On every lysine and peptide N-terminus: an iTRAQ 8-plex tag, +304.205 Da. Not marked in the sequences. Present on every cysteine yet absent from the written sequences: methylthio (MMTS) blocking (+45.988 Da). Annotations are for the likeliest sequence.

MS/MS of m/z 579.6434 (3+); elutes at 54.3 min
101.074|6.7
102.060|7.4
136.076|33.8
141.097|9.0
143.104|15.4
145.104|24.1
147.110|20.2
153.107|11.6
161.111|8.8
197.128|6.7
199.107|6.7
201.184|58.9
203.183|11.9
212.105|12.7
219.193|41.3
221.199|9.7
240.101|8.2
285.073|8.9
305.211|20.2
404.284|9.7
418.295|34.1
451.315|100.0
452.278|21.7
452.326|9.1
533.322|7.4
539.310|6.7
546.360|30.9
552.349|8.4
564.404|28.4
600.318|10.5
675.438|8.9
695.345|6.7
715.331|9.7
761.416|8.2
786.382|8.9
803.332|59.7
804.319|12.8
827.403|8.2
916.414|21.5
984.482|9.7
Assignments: 305.211 [cleaved tag], 451.315 [y1], 452.278 [b1], 539.310 [b2], 564.404 [y2], 803.332 [b4], 916.414 [b5]
Proposed peptide: FSCDIEQLK
Reliability: 0.99
PTMs: only the fixed ones
Elemental formula: C62[13C]14H125N17[15N]2O22S2
Monoisotopic mass: 1735.9098 Da
Precursor error: -0.8 ppm
Matched intensity: 35%
Bond coverage: 6 of 8

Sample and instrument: Sample: Homo sapiens. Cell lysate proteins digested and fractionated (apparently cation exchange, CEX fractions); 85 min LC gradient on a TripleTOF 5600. Sample details: strain: Calu-3; material: cells. Digestion of the proteins employed trypsin. Acquisition instrument: TripleTOF 5600.